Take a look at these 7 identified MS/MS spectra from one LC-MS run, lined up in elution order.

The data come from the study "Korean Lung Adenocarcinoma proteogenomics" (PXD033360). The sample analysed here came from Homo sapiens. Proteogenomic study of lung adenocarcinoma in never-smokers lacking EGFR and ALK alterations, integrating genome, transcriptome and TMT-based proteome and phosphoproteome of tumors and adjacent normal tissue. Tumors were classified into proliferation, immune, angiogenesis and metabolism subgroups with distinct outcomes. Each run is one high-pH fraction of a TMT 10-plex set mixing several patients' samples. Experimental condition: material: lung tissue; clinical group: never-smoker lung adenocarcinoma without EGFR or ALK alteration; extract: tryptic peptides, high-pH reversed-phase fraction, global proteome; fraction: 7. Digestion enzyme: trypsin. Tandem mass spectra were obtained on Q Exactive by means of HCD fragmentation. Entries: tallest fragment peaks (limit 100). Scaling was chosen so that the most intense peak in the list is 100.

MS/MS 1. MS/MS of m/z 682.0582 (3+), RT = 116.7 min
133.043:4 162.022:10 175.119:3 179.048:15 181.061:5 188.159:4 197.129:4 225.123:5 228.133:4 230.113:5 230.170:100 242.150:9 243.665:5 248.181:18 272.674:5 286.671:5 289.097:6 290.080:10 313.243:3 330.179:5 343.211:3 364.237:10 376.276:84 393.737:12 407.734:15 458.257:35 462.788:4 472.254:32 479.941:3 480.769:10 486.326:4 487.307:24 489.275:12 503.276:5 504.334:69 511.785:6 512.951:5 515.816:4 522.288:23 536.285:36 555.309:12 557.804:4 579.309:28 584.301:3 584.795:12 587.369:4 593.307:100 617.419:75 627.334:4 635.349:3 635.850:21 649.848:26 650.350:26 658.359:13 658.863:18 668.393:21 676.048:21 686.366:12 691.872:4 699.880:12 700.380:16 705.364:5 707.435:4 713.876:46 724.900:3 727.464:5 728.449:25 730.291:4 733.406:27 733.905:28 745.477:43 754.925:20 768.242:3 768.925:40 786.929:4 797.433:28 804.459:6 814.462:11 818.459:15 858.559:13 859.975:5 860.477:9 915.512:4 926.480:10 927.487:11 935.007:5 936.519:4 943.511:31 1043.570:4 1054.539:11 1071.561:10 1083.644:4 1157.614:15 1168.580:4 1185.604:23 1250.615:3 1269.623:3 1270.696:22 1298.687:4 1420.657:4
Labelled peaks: y1 +K(+229.16) 376.276 | y2 +Q 504.334 | y3 +L 617.419 | y4 +Q 745.477 | y5 +L 858.559 | b3 2+ +(+229.16)-GRE 286.671 | b4 2+ +L 343.211 | b5 +E 814.462 | b5 2+ 407.734 | b6 +E 943.511 | b6 2+ 472.254 | b7 +Q 1071.561 | b7 2+ 536.285 | b8 +N 1185.604 | b8 2+ 593.307 | b9 +L 1298.687 | b9 2+ 649.848 | b10 2+ +Q 713.876 | y2-H2O 486.326 | y2-NH3 487.307 | y4-H2O 727.464 | y4-NH3 728.449 | y7-NH3 1083.644 | b3-NH3 555.309 | b4-NH3 668.393 | b5-NH3 797.433 | b6-NH3 926.480 | b7-NH3 1054.539 | b8-NH3 1168.580 | b8-H2O 2+ 584.301 | b8-NH3 2+ 584.795 | b10-NH3 2+ 705.364 | a6 915.512 | a7 1043.570 | a8 1157.614 | a9 1270.696 | prec-NH3 3+ 676.048 | int NL 228.133 | int LQ 242.150 | whole tag 230.170 | b9 2+ 13C 650.350 | b6-NH3 13C 927.487
Putative peptide: (+229.16)-GRELEEQNLQLQK(+229.16) with an M+1 precursor (0.99)
Modified residues: a TMT 6/10/11-plex tag on the N-terminus and a TMT 6/10/11-plex tag on K13 | Intensity explained: 64% | Backbone bonds with an ion: 10 of 12 | Taxon: Homo sapiens

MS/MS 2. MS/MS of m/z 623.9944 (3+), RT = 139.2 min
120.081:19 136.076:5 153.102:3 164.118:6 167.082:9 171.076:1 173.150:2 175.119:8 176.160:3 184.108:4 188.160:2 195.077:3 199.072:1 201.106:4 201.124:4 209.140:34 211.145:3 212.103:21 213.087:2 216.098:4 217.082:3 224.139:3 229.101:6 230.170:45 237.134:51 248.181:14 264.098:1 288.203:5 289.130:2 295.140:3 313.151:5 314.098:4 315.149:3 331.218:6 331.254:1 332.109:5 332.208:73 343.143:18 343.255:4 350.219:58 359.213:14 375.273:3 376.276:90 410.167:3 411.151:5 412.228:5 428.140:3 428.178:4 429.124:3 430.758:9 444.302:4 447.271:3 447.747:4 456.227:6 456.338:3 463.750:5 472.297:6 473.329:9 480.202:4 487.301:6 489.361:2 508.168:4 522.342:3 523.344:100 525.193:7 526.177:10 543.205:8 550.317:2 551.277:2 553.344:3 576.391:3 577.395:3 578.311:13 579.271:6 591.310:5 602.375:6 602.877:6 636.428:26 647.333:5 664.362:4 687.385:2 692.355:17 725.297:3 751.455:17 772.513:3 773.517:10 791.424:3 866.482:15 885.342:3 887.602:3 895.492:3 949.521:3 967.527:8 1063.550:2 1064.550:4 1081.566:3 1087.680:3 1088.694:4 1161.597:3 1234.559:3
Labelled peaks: y1 +K(+229.16) 376.276 | y2 +F 523.344 | y3 +L 636.428 | y4 +D 751.455 | y5 +D 866.482 | y6 +T 967.527 | y7 +N 1081.566 | b2 +HV 237.134 | b3 +I 350.219 | b4 +P 447.271 | b4 2+ 224.139 | b5 +M 578.311 | b6 +N 692.355 | b11 1234.559 | y6-H2O 949.521 | y7-NH3 1064.550 | y8-NH3 1161.597 | b3-H2O 332.208 | a2 209.140 | a5 550.317 | a6 664.362 | int NP-CO 184.108 | int TD-H2O 199.072 | int PM-CO 201.106 | int IP 211.145 | int NP 212.103 | int NT 216.098 | int TD 217.082 | int PM 229.101 | int PNT-H2O 295.140 | int PNT 313.151 | int TDD-H2O 314.098 | int TDD 332.109 | int PMN 343.143 | int PNTD 428.178 | int IPMN 456.227 | int PNTDD 543.205 | imm F 120.081 | whole tag 230.170
Putative peptide: HVIPMNPNTDDLFK(+229.16) (0.99)
Modified residues: a TMT 6/10/11-plex tag on K14 | Intensity explained: 72% | Backbone bonds with an ion: 12 of 13 | Taxon: Homo sapiens

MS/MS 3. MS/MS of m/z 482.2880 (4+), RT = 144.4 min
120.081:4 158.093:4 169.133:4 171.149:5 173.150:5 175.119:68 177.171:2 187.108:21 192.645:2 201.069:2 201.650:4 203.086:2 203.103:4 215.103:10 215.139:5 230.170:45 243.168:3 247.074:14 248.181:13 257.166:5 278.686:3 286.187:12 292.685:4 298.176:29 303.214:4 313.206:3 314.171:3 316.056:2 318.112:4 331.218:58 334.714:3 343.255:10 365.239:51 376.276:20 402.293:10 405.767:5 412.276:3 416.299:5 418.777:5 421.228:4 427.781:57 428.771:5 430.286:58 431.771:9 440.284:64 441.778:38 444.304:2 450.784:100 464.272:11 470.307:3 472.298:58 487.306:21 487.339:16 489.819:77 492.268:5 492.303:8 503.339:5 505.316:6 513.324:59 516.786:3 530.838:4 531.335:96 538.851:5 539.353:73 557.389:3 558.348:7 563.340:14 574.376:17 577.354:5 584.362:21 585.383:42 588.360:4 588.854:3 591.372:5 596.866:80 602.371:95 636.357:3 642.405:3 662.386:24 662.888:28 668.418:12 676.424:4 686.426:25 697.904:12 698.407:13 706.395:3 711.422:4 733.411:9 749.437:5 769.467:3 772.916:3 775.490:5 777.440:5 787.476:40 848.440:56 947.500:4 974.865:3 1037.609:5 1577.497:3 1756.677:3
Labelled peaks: y1 +R 175.119 | y5 2+ 440.284 | y6 2+ +V 489.819 | y7 2+ +V 539.353 | y8 2+ +D 596.866 | y9 2+ +M 662.386 | y10 2+ +A 697.904 | b1 +(+229.16)-T 331.218 | b2 +V 430.286 | b3 +T 531.335 | b4 +A 602.371 | b5 +M 733.411 | b6 +D 848.440 | b7 +V 947.500 | y1-NH3 158.093 | y5-NH3 2+ 431.771 | y7-NH3 2+ 530.838 | b2-H2O 412.276 | b3-H2O 513.324 | b4-H2O 584.362 | a2 402.293 | a3 503.339 | a4 574.376 | int DV-CO 187.108 | int AM 203.086 | int DV 215.103 | int MD 247.074 | int DVV 314.171 | int AMD 318.112 | whole tag 230.170 | y9 2+ 13C 662.888 | y10 2+ 13C 698.407
Putative peptide: (+229.16)-TVTAMDVVYALK(+229.16)R with an M+1 precursor (0.99)
Modified residues: a TMT 6/10/11-plex tag on the N-terminus and a TMT 6/10/11-plex tag on K12 | Intensity explained: 58% | Backbone bonds with an ion: 9 of 12 | Taxon: Homo sapiens

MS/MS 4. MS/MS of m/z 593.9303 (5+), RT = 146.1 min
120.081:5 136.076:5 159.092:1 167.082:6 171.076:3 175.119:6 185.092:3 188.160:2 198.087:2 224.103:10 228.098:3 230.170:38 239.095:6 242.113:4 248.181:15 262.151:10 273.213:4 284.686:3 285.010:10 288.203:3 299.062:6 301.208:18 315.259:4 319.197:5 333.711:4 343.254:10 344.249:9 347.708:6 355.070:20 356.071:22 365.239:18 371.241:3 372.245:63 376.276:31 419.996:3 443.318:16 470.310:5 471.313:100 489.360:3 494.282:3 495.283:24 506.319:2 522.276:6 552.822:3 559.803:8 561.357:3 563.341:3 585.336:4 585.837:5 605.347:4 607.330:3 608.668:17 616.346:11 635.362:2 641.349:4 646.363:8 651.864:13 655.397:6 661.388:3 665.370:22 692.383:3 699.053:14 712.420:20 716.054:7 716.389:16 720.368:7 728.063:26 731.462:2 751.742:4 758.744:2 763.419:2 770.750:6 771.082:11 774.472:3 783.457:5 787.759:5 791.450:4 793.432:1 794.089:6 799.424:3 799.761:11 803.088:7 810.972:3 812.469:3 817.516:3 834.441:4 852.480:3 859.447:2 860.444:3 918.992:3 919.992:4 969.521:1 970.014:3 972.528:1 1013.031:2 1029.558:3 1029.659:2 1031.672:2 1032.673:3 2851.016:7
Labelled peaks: y1 +R 175.119 | b1 +(+229.16)-A 301.208 | b2 +A 372.245 | b3 +V 471.313 | b5 +PS 655.397 | b6 +G 712.420 | b7 +A 783.457 | b8-H2O 852.480 | a1 273.213 | a2 344.249 | a3 443.318 | int PSG-H2O 224.103 | int PSG 242.113 | imm Y 136.076 | whole tag 230.170
Putative peptide: (+229.16)-AAVPSGASTGIYEALELRDGDK(+229.16)QR with an M+3 precursor (0.90)
Modified residues: a TMT 6/10/11-plex tag on the N-terminus and a TMT 6/10/11-plex tag on K22 | Intensity explained: 36% | Backbone bonds with an ion: 7 of 23 | Taxon: Homo sapiens

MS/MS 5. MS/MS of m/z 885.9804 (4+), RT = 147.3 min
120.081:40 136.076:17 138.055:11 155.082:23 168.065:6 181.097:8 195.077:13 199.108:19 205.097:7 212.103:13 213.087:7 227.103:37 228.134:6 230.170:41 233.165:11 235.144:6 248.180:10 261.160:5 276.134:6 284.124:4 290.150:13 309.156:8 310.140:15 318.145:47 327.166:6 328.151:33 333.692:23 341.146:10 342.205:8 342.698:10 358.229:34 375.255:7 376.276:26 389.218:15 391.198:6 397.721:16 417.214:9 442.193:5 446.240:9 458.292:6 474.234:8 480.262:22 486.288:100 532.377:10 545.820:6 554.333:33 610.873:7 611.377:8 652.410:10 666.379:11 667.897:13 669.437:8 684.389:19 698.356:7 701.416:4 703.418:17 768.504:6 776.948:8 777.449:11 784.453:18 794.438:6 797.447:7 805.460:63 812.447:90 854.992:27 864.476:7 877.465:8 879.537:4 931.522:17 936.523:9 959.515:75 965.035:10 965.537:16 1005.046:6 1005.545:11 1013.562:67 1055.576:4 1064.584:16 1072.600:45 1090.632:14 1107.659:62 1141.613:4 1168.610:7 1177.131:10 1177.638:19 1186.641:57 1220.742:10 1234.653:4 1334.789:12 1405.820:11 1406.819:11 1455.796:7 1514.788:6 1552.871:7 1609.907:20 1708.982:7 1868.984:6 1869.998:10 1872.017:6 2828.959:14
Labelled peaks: y1 +K(+229.16) 376.276 | y2 +R 532.377 | y3 +H 669.437 | y4 +V 768.504 | y7 +PNQ 1107.659 | y7 2+ 554.333 | y8 +L 1220.742 | y8 2+ 610.873 | y9 +N 1334.789 | y9 2+ 667.897 | y10 +A 1405.820 | y10 2+ 703.418 | y11 2+ +F 776.948 | y12 +G 1609.907 | y12 2+ 805.460 | y13 +V 1708.982 | y13 2+ 854.992 | y14 2+ +Y 936.523 | y15 2+ +G 965.035 | y16 2+ +P 1013.562 | y19 2+ +PET 1177.131 | b1 +(+229.16)-Q 358.229 | b2 +Q 486.288 | b4 +PT 684.389 | b5 +Q 812.447 | b6 +F 959.515 | b7 +I 1072.600 | b8 +N 1186.641 | y3-NH3 652.410 | y5-NH3 879.537 | y7-NH3 1090.632 | y7-NH3 2+ 545.820 | y16-NH3 2+ 1005.046 | b4-H2O 666.379 | b5-H2O 794.438 | b7-NH3 1055.576 | a2 458.292 | a5 784.453 | a6 931.522 | int PG 155.082 | int PT-H2O 181.097 | int PT 199.108 | int GF 205.097 | int NP 212.103 | int PE 227.103 | int IN 228.134 | int FI-CO 233.165 | int FI 261.160 | int QF 276.134 | int QPT-H2O 309.156 | int PET-H2O 310.140 | int PGY 318.145 | int QPT 327.166 | int PET 328.151 | int NPE 341.146 | int QFI 389.218 | int PGYV 417.214 | int NPET 442.193 | int FANL 446.240 | int PTQF 474.234 | imm F 120.081 | imm Y 136.076 | whole tag 230.170 | y8 2+ 13C 611.377 | y11 2+ 13C 777.449 | y15 2+ 13C 965.537 | y16-NH3 2+ 13C 1005.545 | y19 2+ 13C 1177.638 | y10 13C 1406.819
Putative peptide: (+229.16)-QQPTQFINPETPGYVGFANLPNQVHRK(+229.16) with an M+2 precursor (0.99)
Modified residues: a TMT 6/10/11-plex tag on the N-terminus and a TMT 6/10/11-plex tag on K27 | Intensity explained: 84% | Backbone bonds with an ion: 21 of 26 | Taxon: Homo sapiens

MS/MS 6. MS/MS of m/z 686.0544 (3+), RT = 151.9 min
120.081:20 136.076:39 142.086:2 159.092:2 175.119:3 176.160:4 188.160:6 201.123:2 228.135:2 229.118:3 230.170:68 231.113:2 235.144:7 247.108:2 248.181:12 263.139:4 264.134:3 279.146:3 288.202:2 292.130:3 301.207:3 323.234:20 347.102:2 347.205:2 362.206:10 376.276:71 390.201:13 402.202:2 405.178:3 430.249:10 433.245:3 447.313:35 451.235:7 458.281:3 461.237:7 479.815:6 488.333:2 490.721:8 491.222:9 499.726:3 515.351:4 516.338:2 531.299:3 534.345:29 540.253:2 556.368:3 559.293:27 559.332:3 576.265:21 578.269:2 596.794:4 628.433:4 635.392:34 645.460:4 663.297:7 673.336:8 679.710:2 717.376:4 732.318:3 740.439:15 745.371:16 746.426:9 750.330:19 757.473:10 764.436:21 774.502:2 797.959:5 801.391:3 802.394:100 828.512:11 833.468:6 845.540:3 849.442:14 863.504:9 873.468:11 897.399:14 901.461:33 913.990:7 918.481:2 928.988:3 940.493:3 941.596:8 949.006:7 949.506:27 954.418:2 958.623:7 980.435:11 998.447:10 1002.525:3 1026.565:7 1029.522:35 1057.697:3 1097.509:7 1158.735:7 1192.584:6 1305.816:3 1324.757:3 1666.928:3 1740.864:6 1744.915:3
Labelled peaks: y1 +K(+229.16) 376.276 | y3 +LR 645.460 | y3 2+ 323.234 | y4 +E 774.502 | y5 +A 845.540 | y6 +L 958.623 | y6 2+ 479.815 | y7 +V 1057.697 | y8 +T 1158.735 | y9 +F 1305.816 | y11 2+ +SS 740.439 | y12 2+ +D 797.959 | y13 2+ +A 833.468 | b1 +(+229.16)-C(+57.02) 390.201 | b2 +A 461.237 | b3 +D 576.265 | b4 +S 663.297 | b5 +S 750.330 | b6 +F 897.399 | b7 +T 998.447 | b8 +V 1097.509 | y2-NH3 515.351 | y3-NH3 628.433 | y4-NH3 757.473 | y5-NH3 828.512 | y6-NH3 941.596 | b5-H2O 732.318 | b7-H2O 980.435 | b9-H2O 1192.584 | a1 362.206 | a2 433.245 | prec-H2O 3+ 679.710 | imm F 120.081 | whole tag 230.170
Putative peptide: (+229.16)-C(+57.02)ADSSFTVLAELRK(+229.16) with an M+1 precursor (0.90)
Modified residues: a TMT 6/10/11-plex tag on the N-terminus, carbamidomethylation on C1 and a TMT 6/10/11-plex tag on K14 | Intensity explained: 39% | Backbone bonds with an ion: 12 of 13 | Taxon: Homo sapiens

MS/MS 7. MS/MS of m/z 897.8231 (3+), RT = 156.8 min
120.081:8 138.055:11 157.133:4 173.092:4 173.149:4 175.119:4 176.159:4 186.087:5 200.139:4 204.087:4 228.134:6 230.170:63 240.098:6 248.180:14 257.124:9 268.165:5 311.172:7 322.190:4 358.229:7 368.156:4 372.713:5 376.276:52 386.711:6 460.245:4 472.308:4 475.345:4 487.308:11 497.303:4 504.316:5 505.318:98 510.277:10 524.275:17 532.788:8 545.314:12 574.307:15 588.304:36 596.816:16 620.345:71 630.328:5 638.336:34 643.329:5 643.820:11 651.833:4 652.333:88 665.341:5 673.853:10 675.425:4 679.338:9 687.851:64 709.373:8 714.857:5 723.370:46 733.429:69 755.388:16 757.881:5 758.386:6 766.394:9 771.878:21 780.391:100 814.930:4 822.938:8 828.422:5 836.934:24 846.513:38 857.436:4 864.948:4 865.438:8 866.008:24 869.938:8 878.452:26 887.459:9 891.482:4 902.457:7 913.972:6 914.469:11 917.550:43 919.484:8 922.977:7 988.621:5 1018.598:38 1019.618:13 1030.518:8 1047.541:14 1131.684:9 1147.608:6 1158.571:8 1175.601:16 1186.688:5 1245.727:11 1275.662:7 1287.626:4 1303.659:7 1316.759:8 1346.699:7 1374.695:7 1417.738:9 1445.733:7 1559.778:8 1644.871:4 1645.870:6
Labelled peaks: y1 +K(+229.16) 376.276 | y2 +E 505.318 | y3 +D 620.345 | y4 +I 733.429 | y5 +I 846.513 | y6 +A 917.550 | y7 +T 1018.598 | y8 +L 1131.684 | y9 +N 1245.727 | y10 +A 1316.759 | b1 +(+229.16)-Q 358.229 | b3 2+ +RE 322.190 | b4 2+ +E 386.711 | b5 +F 919.484 | b5 2+ 460.245 | b6 +Q 1047.541 | b6 2+ 524.275 | b7 +Q 1175.601 | b7 2+ 588.304 | b8 +Q 1303.659 | b8 2+ 652.333 | b9 +A 1374.695 | b9 2+ 687.851 | b10 +A 1445.733 | b10 2+ 723.370 | b11 +N 1559.778 | b11 2+ 780.391 | b12 2+ +L 836.934 | b13 2+ +T 887.459 | b14 2+ +A 922.977 | y2-H2O 487.308 | b2-NH3 497.303 | b4-NH3 755.388 | b5-NH3 902.457 | b6-NH3 1030.518 | b7-NH3 1158.571 | b8-H2O 2+ 643.329 | b8-NH3 2+ 643.820 | b9-NH3 2+ 679.338 | b10-NH3 2+ 714.857 | b11-NH3 2+ 771.878 | b12-NH3 2+ 828.422 | b13-H2O 2+ 878.452 | b14-H2O 2+ 913.972 | b14-NH3 2+ 914.469 | a7 1147.608 | a8 1275.662 | a9 1346.699 | a10 1417.738 | prec-H2O 3+ 891.482 | int TA 173.092 | int AN 186.087 | int NL-CO 200.139 | int NL 228.134 | int QQ 257.124 | imm F 120.081 | whole tag 230.170
Putative peptide: (+229.16)-QREEFQQQAANLTAIIDEK(+229.16) with an M+1 precursor (0.99)
Modified residues: a TMT 6/10/11-plex tag on the N-terminus and a TMT 6/10/11-plex tag on K19 | Intensity explained: 79% | Backbone bonds with an ion: 17 of 18 | Taxon: Homo sapiens